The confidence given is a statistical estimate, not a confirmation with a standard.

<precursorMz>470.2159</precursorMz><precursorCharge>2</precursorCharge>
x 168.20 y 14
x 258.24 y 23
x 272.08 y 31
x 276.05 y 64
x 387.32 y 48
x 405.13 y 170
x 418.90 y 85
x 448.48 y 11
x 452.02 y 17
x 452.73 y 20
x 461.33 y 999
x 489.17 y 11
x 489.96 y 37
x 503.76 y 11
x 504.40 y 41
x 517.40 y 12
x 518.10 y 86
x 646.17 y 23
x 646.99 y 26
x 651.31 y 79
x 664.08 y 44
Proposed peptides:
1. QC(+57.02)FVEEK, 0.99
Precursor error: +0.5 ppm | Intensity explained: 87% | Bonds covered: 3 of 6 | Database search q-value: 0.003 | Precursor neutral mass: 938.417 Da | Stretches of unproven order: Q1-C2, F3-V4, E6-K7
What each peak is:
- 461.33: p-H2O²⁺
- 405.13: y3
- 518.10: b4-NH3
- 418.90: b3-NH3
- 651.31: y5
- 276.05: y2
- 664.08: b5
- 272.08: b2-NH3
- 258.24: y2-H2O
- 646.17: b5-H2O

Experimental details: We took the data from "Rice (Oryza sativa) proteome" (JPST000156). The sample was sourced from Oryza sativa. Tryptic digests of cultured rice cell proteins, optionally fractionated by SCX or IEF; nanoLC-MS/MS on an LTQ Orbitrap hybrid ion trap-orbitrap. Conditions of this sample: material: undifferentiated cultured cells; extract: tryptic digest; fraction: SCX fraction 1. Enzyme: trypsin. Run on LTQ Orbitrap. The fragment scans are low resolution (about ±0.5 m/z).